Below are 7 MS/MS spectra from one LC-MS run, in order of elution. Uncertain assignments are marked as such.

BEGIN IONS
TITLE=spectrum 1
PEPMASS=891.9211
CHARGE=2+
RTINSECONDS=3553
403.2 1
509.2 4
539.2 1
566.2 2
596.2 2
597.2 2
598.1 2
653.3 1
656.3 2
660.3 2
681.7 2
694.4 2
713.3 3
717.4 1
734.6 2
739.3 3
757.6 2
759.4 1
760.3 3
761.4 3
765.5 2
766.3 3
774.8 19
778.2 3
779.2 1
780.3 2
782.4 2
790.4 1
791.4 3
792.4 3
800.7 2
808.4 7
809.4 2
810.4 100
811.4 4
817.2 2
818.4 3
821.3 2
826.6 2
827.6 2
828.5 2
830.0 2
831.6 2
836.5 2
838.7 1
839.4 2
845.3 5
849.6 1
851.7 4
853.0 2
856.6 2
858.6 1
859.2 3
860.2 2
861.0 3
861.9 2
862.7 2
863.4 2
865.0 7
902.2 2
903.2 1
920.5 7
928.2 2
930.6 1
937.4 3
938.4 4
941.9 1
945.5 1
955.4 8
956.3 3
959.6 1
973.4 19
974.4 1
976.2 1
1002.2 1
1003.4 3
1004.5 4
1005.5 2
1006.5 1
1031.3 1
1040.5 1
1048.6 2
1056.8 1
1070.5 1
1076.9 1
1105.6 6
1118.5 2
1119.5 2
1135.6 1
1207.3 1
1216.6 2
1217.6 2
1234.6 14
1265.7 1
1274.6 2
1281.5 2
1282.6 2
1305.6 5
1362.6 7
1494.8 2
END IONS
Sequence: unknown

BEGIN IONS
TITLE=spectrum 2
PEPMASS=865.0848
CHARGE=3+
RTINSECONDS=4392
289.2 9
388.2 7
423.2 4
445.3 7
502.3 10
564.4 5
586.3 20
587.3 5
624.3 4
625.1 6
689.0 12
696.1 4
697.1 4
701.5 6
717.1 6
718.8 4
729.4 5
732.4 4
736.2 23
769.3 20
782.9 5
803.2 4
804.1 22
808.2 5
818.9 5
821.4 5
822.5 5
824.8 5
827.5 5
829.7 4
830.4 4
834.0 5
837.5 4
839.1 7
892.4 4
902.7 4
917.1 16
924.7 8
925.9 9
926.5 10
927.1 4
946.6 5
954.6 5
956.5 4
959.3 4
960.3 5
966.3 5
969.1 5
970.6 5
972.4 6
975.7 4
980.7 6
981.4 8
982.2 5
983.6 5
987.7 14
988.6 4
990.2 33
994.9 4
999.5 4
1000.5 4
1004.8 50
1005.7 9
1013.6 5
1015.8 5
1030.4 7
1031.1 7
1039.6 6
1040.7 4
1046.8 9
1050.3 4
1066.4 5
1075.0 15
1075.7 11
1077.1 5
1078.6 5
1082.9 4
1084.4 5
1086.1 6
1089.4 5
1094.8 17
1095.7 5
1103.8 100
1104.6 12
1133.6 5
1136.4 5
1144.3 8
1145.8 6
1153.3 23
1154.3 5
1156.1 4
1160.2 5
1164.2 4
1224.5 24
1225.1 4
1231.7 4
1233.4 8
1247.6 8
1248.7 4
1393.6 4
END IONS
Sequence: [+27.9949]-IFVGGIKEDTEEYNLRDYFEK 85%
Chemical formula: C118H173N27O39
Mass error: -2.2 ppm
Bonds covered: 12 of 20
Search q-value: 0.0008
Order not fixed by the main ion series: I1-F2, E8-D9, T10-E11, Y13-D17, F19-E20
Labelled peaks: 423.2: y3 +FEK; 586.3: y4 +Y; 1247.6: y9; 689.0: y10++ +E; 804.1: y12++ +TE; 925.9: y14++ +ED; 990.2: y15++ +K; 1046.8: y16++ +I; 1075.0: y17++ +G; 1103.8: y18++ +G; 736.2: y18+++; 1153.3: y19++ +V; 769.3: y19+++; 289.2: b2 +[+27.9949]-IF; 388.2: b3 +V; 445.3: b4 +G; 502.3: b5 +G; 987.7: b9; 1004.8: b17++; 1086.1: b18++ +Y; 1224.5: b20++ +FE; 917.1: y14-H2O++; 988.6: b9 isotope; 1248.7: y9 isotope

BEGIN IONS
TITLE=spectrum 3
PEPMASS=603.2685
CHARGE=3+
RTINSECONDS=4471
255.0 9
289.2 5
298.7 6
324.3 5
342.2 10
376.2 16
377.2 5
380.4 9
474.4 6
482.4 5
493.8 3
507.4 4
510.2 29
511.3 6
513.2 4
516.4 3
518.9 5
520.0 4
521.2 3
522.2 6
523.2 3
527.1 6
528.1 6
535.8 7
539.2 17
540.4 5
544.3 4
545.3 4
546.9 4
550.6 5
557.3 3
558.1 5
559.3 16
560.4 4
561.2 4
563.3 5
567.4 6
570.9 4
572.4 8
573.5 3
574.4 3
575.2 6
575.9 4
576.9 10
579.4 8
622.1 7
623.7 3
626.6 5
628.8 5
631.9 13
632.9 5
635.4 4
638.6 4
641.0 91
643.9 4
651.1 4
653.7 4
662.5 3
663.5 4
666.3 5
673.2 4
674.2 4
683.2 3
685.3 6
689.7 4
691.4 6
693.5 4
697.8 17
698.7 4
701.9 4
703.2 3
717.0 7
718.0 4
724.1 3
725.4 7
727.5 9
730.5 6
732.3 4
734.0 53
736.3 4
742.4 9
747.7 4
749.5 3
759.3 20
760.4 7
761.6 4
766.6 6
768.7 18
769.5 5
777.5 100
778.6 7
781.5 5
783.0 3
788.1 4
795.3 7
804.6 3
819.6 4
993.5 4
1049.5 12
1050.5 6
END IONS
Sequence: [+27.9949]-LISWYDNEYGYSNR 75%
Labelled peaks: 289.2: y2 +NR; 376.2: y3 +S; 539.2: y4 +Y; 759.3: y6 +YG; 380.4: y6++; 559.3: y9++ +DNE; 641.0: y10++ +Y; 734.0: y11++ +W; 777.5: y12++ +S; 255.0: b2 +[+27.9949]-LI; 342.2: b3 +S; 691.4: b5 +WY; 1049.5: b8 +DNE; 631.9: y10-H2O++; 510.2: b4-H2O; 377.2: y3 isotope; 511.3: b4-H2O isotope; 1050.5: b8 isotope

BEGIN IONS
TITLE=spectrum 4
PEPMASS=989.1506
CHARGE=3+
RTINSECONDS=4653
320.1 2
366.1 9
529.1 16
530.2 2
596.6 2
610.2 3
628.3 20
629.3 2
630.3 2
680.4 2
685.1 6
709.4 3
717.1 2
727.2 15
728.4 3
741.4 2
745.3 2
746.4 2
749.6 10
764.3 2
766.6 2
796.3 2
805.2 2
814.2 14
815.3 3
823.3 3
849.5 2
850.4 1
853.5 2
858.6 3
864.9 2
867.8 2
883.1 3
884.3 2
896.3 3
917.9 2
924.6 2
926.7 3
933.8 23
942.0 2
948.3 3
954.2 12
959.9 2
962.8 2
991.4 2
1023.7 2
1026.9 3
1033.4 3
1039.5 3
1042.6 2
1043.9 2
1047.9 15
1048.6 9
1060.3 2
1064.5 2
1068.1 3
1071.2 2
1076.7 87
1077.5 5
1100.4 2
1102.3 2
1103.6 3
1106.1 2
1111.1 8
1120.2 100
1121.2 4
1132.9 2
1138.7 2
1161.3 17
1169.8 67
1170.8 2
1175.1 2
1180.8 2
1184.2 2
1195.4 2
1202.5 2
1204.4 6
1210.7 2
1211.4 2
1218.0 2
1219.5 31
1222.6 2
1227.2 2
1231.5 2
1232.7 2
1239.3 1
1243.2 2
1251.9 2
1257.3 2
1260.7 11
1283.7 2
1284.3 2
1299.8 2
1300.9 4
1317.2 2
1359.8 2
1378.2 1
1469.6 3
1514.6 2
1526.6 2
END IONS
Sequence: [+27.9949]-SSYYVVSGNDPAAEEPSRAVLDALLEGK 85%
Chemical formula: C129H201N33O47
Mass error: -1.8 ppm
Bonds covered: 13 of 27
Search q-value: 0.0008
Order not fixed by the main ion series: S1-Y3, N9-D10, P11-A12, A13-E14, E15-V20, A23-L24, L25-K28
Labelled peaks: 630.3: y6; 745.3: y7 +D; 858.6: y8 +L; 749.6: y14++; 849.5: y16++ +AE; 933.8: y18++ +PA; 1047.9: y20++ +ND; 1076.7: y21++ +G; 1120.2: y22++ +S; 1169.8: y23++ +V; 1219.5: y24++ +V; 366.1: b3 +[+27.9949]-SSY; 529.1: b4 +Y; 628.3: b5 +V; 727.2: b6 +V; 1100.4: b10; 1260.7: b24++; 610.2: b5-H2O; 796.3: b7-H2O; 814.2: b7 or y15++; 1111.1: b21++ or y22-H2O++; 530.2: b4 isotope; 629.3: b5 isotope

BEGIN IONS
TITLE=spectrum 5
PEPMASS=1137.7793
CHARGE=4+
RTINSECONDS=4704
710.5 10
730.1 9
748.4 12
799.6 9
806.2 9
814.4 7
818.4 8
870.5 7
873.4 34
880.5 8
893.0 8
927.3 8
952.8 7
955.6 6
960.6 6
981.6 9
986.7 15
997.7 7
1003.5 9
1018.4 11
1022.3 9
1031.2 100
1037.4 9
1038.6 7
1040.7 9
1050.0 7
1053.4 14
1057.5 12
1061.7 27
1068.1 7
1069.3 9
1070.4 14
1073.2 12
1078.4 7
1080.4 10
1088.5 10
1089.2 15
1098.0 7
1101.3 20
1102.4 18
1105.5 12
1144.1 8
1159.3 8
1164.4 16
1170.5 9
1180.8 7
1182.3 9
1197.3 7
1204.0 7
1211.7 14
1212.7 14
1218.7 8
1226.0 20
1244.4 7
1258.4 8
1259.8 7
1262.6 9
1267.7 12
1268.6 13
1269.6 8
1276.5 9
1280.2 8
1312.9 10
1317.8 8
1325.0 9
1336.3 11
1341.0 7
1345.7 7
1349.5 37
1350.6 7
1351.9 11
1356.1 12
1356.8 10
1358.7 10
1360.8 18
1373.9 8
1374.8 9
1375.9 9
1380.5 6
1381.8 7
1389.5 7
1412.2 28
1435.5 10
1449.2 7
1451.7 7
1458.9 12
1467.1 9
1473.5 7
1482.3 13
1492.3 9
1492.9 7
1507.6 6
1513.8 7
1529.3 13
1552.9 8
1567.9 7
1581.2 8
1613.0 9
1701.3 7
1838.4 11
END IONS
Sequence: no reliable match

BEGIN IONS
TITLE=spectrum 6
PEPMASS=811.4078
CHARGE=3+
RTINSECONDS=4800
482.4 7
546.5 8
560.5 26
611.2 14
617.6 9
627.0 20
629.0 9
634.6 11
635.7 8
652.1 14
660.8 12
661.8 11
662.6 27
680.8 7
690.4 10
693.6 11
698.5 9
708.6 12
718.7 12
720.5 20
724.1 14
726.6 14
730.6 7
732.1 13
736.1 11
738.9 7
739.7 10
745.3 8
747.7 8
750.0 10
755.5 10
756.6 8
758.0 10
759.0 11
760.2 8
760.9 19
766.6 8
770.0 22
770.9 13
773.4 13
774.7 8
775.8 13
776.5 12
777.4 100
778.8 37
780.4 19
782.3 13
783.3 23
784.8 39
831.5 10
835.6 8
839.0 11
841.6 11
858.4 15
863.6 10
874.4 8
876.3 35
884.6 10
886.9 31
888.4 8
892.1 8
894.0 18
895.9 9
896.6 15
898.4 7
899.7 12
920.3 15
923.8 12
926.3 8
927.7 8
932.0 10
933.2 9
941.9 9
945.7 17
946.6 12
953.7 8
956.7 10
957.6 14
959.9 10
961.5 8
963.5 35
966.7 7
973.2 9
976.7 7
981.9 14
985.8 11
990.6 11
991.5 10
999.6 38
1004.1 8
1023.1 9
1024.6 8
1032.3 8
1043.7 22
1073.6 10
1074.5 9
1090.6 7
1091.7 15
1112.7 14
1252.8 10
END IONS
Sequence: ELSGTIK[+27.9949]EILGTAQSVGC[+57.0215]NVDGR 30%; or [+27.9949]-ELSGTIKEILGTAQSVGC[+57.0215]NVDGR 25%; or ELS[+27.9949]GTIKEILGTAQSVGC[+57.0215]NVDGR 15%; or ELSGT[+27.9949]IKEILGTAQSVGC[+57.0215]NVDGR 15%
Localization is not certain.
Labelled peaks (first sequence): 560.5: y5; 720.5: y6 +C[+57.0215]; 777.4: y7 +G; 876.3: y8 +V; 963.5: y9 +S; 482.4: y9++; 1091.7: y10 +Q; 546.5: y10++; 973.2: y18++; 999.6: b9; 1112.7: b10 +L; 778.8: b15++

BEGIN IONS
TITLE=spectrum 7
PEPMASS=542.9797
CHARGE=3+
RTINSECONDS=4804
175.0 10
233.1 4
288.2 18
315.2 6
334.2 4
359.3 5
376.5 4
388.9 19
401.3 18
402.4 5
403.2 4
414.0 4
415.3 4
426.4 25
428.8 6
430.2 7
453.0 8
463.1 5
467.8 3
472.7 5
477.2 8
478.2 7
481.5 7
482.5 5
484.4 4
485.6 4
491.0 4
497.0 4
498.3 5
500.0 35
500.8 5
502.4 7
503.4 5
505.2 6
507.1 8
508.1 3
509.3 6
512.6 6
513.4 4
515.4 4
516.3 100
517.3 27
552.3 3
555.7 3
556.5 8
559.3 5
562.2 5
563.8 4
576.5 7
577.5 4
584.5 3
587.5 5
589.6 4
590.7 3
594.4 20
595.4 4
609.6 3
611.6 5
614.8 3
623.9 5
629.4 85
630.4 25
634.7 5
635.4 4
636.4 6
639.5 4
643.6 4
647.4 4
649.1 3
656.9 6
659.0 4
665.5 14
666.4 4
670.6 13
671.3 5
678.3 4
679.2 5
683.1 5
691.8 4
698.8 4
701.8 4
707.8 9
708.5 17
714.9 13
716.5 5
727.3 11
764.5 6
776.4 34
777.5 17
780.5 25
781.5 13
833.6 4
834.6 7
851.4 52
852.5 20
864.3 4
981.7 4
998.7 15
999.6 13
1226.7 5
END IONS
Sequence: IVQVT[-18.0106]AADAFLDLIR 85%
Chemical formula: C75H123N19O21
Mass error: +2.0 ppm
Bonds covered: 10 of 14
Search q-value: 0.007
Order not fixed by the main ion series: I1-V2, Q3-A6
Labelled peaks: 175.0: y1 +R; 288.2: y2 +I; 401.3: y3 +L; 516.3: y4 +D; 629.4: y5 +L; 776.4: y6 +F; 388.9: y6++; 707.8: y13++; 594.4: b6; 665.5: b7 +A; 780.5: b8 +D; 851.4: b9 +A; 426.4: b9++; 998.7: b10 +F; 500.0: b10++; 556.5: b11++ +L; 1226.7: b12 +D; 670.6: b13++ +L; 727.3: b14++ +I; 498.3: y4-H2O; 647.4: b7-H2O; 402.4: y3 isotope; 595.4: b6 isotope; 630.4: y5 isotope; 666.4: b7 isotope; 777.5: y6 isotope; 781.5: b8 isotope; 852.5: b9 isotope

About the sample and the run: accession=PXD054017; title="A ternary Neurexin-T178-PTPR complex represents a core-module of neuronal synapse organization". The study covers Mus musculus and Rattus norvegicus. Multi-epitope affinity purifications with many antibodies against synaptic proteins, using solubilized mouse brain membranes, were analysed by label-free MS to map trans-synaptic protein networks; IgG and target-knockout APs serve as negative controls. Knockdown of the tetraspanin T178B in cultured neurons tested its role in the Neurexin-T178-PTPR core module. Recorded for this sample: material: brain membrane fraction; treatment: affinity purification with anti-GBRG2; method: Orbitrap Elite, CID top10. Protein cleavage by trypsin. Fragmentation = CID. Fragments were measured at unit resolution, so match them within 0.5 m/z.